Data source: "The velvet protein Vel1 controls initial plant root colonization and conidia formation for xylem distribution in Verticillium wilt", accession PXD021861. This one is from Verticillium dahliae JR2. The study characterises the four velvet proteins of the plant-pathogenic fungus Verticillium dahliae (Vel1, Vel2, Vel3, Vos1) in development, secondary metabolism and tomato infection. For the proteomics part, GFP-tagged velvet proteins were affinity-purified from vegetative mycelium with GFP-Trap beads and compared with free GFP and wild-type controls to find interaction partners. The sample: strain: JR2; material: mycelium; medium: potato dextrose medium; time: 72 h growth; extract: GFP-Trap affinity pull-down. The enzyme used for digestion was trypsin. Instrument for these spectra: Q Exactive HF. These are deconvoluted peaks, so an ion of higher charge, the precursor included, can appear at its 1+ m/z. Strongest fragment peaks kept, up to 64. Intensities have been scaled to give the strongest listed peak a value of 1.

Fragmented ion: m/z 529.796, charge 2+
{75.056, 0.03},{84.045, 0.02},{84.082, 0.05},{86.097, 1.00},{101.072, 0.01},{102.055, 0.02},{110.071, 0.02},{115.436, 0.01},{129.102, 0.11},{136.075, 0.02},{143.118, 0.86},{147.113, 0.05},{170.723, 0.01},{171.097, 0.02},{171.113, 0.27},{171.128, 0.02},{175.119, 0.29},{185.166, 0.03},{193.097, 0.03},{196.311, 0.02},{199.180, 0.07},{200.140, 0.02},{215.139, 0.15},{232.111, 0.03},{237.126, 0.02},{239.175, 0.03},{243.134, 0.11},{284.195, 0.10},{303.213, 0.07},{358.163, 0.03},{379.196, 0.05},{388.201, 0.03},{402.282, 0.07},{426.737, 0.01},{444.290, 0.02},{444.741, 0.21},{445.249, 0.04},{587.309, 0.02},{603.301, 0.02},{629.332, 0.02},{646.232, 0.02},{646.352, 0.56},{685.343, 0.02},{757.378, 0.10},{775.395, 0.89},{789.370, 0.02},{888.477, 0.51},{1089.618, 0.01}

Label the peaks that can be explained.
- y1, 175.119
- y2, 303.213
- y3, 402.282
- y5, 646.352
- y6, 775.395
- y6^2, 388.201
- y7, 888.477
- y7^2, 444.741
- b2, 171.113
- b3, 284.195
- y6-H2O, 757.378
- y6-H2O^2, 379.196
- a2, 143.118
- internal-IE-CO, 215.139
- internal-IE, 243.134
- internal-IED, 358.163
- Imm-E-H2O, 84.045
- Imm-K-NH3, 84.082
- Imm-L/I, 86.097
- Imm-E, 102.055

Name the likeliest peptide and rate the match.
GIIEDEVKR (very strong, 99%)